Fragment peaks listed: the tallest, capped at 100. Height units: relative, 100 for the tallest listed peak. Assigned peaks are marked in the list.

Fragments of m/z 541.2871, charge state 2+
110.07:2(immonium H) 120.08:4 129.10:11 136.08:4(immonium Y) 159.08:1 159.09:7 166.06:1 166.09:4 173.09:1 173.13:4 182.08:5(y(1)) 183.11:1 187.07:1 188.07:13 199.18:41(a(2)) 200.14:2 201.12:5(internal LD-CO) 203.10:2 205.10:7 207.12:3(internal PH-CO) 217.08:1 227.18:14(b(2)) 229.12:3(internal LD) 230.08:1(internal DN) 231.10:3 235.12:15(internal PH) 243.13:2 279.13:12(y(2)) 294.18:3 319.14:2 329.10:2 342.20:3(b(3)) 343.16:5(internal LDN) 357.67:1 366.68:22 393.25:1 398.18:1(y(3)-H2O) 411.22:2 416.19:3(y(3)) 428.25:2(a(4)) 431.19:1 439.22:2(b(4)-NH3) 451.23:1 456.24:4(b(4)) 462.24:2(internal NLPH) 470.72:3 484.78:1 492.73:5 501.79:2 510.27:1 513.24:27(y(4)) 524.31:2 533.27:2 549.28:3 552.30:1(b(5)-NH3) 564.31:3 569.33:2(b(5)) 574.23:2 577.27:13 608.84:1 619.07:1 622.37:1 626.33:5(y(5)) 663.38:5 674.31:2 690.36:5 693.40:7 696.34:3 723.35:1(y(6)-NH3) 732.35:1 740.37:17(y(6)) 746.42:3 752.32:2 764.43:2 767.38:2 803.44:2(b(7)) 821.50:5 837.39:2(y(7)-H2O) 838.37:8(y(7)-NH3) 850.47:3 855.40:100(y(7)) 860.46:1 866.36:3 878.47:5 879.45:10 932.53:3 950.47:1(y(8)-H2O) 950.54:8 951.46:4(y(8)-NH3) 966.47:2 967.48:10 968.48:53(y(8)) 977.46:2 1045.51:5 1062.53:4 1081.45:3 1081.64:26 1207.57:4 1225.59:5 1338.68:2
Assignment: ILDNLPHPY
P(correct): 0.99
Runners-up: none
PTMs: none
Chemical formula: C51H76N12O14
Explained intensity: 56%
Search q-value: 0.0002
Taxon: Homo sapiens
Observed mass: 1080.560 Da

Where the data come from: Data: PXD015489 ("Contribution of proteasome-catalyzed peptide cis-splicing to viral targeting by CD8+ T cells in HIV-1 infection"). Organism(s): Homo sapiens. The sample: strain: C8166; material: T cell line cells; treatment: uninfected; extract: HLA class I-bound peptides (W6/32 immunoprecipitation). No protease digestion was performed before the peptides were measured. The instrument was Orbitrap Fusion Lumos.